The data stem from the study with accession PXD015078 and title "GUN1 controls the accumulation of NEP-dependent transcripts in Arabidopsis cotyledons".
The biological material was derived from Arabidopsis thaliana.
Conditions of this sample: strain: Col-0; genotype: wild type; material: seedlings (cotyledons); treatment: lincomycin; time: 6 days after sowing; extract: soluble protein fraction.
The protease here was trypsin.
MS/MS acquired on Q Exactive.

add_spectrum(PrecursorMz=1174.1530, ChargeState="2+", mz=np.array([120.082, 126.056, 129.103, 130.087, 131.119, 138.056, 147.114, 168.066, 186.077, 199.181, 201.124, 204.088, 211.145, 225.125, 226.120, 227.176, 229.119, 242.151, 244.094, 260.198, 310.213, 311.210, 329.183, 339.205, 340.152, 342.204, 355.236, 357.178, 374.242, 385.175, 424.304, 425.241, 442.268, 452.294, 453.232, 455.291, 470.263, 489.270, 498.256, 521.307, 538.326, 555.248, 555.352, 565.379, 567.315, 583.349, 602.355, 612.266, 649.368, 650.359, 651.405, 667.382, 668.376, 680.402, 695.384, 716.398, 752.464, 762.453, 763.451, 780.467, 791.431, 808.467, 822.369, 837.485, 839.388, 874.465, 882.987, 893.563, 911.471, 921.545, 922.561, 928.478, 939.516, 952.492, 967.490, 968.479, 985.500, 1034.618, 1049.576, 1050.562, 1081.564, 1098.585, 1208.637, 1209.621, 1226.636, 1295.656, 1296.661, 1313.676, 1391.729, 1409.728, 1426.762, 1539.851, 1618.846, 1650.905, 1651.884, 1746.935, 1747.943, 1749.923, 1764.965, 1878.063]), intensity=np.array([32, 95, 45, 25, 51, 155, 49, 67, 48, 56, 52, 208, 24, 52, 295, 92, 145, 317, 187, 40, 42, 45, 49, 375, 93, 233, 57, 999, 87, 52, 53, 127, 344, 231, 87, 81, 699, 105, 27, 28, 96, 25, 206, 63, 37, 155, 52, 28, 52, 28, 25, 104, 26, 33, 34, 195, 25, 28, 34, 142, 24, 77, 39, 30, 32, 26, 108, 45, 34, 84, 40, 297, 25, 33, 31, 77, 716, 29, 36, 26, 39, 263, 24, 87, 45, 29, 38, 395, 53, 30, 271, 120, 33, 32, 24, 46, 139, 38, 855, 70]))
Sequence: LQDILPQIISQLGPDNLDNLK
Reliability: near certain
Not ruled out: -
Formula: C104H175N27O34
Calculated monoisotopic mass: 2346.2795 Da
Share of listed intensity explained: 79%
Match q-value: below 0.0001
From protein: Nascent polypeptide-associated complex subunit beta (At1g73230, Q9CAT7)
Residues: 93-113
Organism: Arabidopsis thaliana
Order not shown by the fragments: L1-Q2, P14-D15
Peak labels: 147.114 (y1), 260.198 (y2), 374.242 (y3), 489.270 (y4), 602.355 (y5), 716.398 (y6), 928.478 (y8), 985.500 (y9), 1098.585 (y10), 1226.636 (y11), 1313.676 (y12), 1426.762 (y13), 1539.851 (y14), 1764.965 (y16), 882.987 (y16^2+), 242.151 (b2), 357.178 (b3), 470.263 (b4), 583.349 (b5), 680.402 (b6), 808.467 (b7), 921.545 (b8), 129.103 (y1-H2O), 130.087 (y1-NH3), 967.490 (y9-H2O), 968.479 (y9-NH3), 1081.564 (y10-NH3), 1208.637 (y11-H2O), 1209.621 (y11-NH3), 1295.656 (y12-H2O), 1296.661 (y12-NH3), 1409.728 (y13-NH3), 1746.935 (y16-H2O), 1747.943 (y16-NH3), 874.465 (y16-NH3^2+), 225.125 (b2-NH3), 340.152 (b3-NH3), 453.232 (b4-NH3), 791.431 (b7-NH3), 329.183 (a3), 442.268 (a4), 555.352 (a5), 780.467 (a7), 199.181 (internal IL-CO), 201.124 (internal IS), 211.145 (internal LP), 226.120 (internal PQ), 227.176 (internal IL), 229.119 (internal DI), 244.094 (internal QD), 339.205 (internal LPQ), 342.204 (internal DIL), 355.236 (internal QII), 555.248 (internal PDNLD), 667.382 (internal PQIISQ)